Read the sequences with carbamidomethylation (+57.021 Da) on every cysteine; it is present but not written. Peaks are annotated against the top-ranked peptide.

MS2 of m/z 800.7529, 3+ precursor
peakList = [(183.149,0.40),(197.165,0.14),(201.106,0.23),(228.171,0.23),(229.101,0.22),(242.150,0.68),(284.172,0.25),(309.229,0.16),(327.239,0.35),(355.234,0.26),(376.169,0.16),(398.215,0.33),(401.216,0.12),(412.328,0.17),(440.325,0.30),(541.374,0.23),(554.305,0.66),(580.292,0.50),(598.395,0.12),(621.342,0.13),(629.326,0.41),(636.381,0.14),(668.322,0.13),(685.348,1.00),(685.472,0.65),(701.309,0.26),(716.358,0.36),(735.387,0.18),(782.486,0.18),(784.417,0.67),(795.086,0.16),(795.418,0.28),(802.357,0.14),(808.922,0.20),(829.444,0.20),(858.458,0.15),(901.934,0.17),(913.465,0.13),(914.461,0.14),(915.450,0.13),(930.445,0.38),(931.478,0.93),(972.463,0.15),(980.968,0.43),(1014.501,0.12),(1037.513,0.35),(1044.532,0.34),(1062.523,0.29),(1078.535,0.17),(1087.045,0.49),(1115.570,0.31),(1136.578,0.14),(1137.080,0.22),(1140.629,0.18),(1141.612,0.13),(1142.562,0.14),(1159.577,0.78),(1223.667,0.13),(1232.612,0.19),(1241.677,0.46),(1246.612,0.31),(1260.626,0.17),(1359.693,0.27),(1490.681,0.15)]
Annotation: 284.172 y2+, 398.215 y3+, 554.305 y5+, 685.348 y6+, 784.417 y7+, 931.478 y8+, 1062.523 y9+, 1159.577 y10+, 580.292 y10++, 1260.626 y11+, 1490.681 y13+, 901.934 y16++, 930.445 y17++, 980.968 y18++, 1037.513 y19++, 1087.045 y20++, 1136.578 y21++, 228.171 b2+, 327.239 b3+, 440.325 b4+, 541.374 b5+, 598.395 b6+, 782.486 b8+, 1140.629 b11+, 1241.677 b12+, 621.342 b12++, 735.387 b14++, 808.922 b15++, 858.458 b16++, 668.322 y6-NH3+, 914.461 y8-NH3+, 1142.562 y10-NH3+, 972.463 y18-NH3++, 1078.535 y20-NH3++, 309.229 b3-H2O+, 1223.667 b12-H2O+, 412.328 a4+, 795.086 prec-NH3+++, 201.106 internal PM-CO, 229.101 internal PM, 376.169 internal PMF, 795.418 prec-NH3+++ 13C, 915.450 y8-NH3+ 13C, 1137.080 y21++ 13C
Match: KVVLTGPSKDDTPMFVMGVNHK
Certainty: 99%
Competing matches: none
Modifications: none; Calculated monoisotopic mass: 2399.2341 Da; Cleavages seen: 17 of 21; From protein: Glyceraldehyde-3-phosphate dehydrogenase (gapA, A0A6L9JG18); Protein positions: 116-137; Residues the ladder does not order: P7-S8, G18-V19, H21-K22

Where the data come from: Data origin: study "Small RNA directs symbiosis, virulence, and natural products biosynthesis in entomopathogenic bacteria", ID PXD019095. Derived from Photorhabdus laumondii. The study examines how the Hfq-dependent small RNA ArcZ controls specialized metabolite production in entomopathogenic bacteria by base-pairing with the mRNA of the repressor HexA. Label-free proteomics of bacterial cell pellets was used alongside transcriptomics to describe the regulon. Enzyme: trypsin. Measurements were performed with Q Exactive as the instrument.